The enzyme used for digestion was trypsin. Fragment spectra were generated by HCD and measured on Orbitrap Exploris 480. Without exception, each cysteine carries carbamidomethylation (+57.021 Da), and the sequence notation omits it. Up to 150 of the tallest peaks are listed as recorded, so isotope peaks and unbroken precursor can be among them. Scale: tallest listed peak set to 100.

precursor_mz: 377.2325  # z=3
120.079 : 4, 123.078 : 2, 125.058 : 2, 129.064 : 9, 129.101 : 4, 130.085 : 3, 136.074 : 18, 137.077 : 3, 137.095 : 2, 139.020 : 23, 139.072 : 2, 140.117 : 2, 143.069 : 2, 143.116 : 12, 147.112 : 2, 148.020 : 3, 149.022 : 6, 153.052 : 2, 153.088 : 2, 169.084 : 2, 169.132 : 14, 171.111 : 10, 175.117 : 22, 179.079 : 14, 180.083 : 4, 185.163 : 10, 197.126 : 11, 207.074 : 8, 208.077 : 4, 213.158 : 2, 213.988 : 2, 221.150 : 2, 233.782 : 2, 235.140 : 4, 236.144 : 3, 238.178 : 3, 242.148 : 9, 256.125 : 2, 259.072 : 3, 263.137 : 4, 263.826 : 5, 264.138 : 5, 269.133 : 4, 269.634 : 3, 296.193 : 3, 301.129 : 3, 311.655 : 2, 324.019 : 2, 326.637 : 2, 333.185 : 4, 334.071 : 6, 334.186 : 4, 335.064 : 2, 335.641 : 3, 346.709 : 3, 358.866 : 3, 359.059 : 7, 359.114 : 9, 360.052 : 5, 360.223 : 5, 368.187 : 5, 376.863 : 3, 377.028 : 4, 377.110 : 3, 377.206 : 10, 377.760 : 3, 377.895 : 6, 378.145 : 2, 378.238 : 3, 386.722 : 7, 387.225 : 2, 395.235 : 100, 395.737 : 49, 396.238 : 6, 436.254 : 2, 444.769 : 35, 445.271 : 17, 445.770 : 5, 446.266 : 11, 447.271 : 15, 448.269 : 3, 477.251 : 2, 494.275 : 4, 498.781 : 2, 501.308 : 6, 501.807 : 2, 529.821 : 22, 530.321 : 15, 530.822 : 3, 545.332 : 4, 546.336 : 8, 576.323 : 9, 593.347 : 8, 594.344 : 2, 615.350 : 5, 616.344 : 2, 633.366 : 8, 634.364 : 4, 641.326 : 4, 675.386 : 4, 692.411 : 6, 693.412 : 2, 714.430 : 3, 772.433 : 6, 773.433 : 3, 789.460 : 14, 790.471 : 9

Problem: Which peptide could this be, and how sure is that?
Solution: {"AGIVPVVYRR": "almost certain"}

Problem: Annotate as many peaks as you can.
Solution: b2 = 129.064 | immonium Y = 136.074 | immonium Y isotope = 137.077 | GI-28 internal = 143.116 | VP-28 internal = 169.132 | GI internal = 171.111 | y1 = 175.117 | IV-28 internal = 185.163 | VP internal = 197.126 | IV internal = 213.158 | VY-28 internal = 235.140 | b3 = 242.148 | VY internal = 263.137 | VPV internal = 296.193 | y5^2+ = 346.709 | y6-17^2+ = 386.722 | y6-17^2+ isotope = 387.225 | y6^2+ = 395.235 | y6^2+ isotope = 395.737 | y6^2+ 2nd isotope = 396.238 | y7-17^2+ = 436.254 | y7^2+ = 444.769 | y7^2+ isotope = 445.271 | y7^2+ 2nd isotope = 445.770 | y3-17 = 477.251 | y3 = 494.275 | y8^2+ = 501.308 | y8^2+ isotope = 501.807 | y9^2+ = 529.821 | y9^2+ isotope = 530.321 | y9^2+ 2nd isotope = 530.822 | y4-17 = 576.323 | y4 = 593.347 | PVVYR internal = 615.350 | y5-17 = 675.386 | y5 = 692.411 | y5 isotope = 693.412 | y6-17 = 772.433 | y6-17 isotope = 773.433 | y6 = 789.460

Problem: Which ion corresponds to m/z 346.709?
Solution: m/z 346.709 is identified as y5^2+, representing the last 5 residues (VVYRR), charge 2+.